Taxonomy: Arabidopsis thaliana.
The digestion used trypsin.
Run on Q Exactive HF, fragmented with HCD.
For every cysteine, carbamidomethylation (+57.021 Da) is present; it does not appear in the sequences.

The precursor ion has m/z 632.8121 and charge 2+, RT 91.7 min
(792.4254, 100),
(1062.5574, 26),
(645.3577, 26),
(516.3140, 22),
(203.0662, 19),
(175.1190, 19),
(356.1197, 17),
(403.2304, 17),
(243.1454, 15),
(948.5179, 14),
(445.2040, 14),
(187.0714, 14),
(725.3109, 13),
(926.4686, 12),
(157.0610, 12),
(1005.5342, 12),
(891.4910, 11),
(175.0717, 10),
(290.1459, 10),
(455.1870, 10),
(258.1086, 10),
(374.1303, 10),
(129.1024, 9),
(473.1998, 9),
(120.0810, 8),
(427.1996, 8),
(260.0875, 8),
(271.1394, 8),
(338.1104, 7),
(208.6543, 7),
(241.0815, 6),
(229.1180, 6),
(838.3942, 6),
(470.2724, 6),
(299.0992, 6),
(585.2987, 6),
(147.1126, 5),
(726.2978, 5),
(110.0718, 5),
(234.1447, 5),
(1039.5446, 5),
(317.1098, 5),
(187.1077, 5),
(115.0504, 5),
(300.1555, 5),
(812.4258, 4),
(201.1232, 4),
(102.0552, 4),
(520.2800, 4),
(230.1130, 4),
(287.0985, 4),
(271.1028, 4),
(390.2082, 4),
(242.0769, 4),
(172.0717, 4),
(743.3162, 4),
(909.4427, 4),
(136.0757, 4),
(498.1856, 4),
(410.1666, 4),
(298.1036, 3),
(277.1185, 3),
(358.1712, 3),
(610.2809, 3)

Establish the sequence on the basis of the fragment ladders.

With m/z 632.8121 and charge 2+, the precursor has a neutral mass of 1263.610 Da.

y series, read from the C-terminus, beginning at water plus a proton (19.018):
y1 175.1190: +156.1012 = R
y2 290.1459: +115.0269 = D
y3 403.2304: +113.0845 = L/I
y4 516.3140: +113.0836 = L/I
y5 645.3577: +129.0437 = E
y6 792.4254: +147.0677 = F
y7 891.4910: +99.0656 = V
y8 948.5179: +57.0269 = G
y9 1005.5342: +57.0163 = G
y10 1062.5574: +57.0232 = G
Final y -> MH+: 202.06 = a gap that fits A + M, or D + S (order open)

For the b series, read from the N-terminus and start from a proton (1.007):
b2 203.0662: +202.0589 = a gap that fits A + M, or D + S (order open)
b3 260.0875: +57.0213 = G
b4 317.1098: +57.0223 = G
b5 374.1303: +57.0205 = G
b6 473.1998: +99.0695 = V

These singly charged ions give only part of the sequence: <202.0589>GGGVFELLDR. Read L as L or I.

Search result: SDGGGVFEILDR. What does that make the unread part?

202.0589: SD, 202.059 by calculation
Peptide mass: 1263.610 Da (calculated).

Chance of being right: 99%
Interpreted peaks: immonium E at 102.06; internal-GG at 115.05; immonium F at 120.08; internal-GGG at 172.07; a2 at 175.07; y1 at 175.12; internal-LD-CO at 201.12; b2 at 203.07; internal-LD at 229.12; b3-H2O at 242.08; b3 at 260.09; internal-GGGV at 271.14; internal-FE at 277.12; internal-DGGG at 287.10; y2 at 290.15; b4-H2O at 299.10; b4 at 317.11; b5-H2O at 356.12; b5 at 374.13; y3 at 403.23; a6 at 445.20; b6-H2O at 455.19; b6 at 473.20; y4 at 516.31; y5 at 645.36; y6 at 792.43; y7 at 891.49; y8 at 948.52; y9 at 1005.53; y10 at 1062.56
Probably co-isolated: QEGEALDLLNNLDHVSK, 3+, precursor 632.32. Ions: y1 at 147.11; y2 at 234.14; b2 at 258.11; y4 at 470.27; y5 at 585.30; b7 at 743.32; y7 at 812.43; y8 at 926.47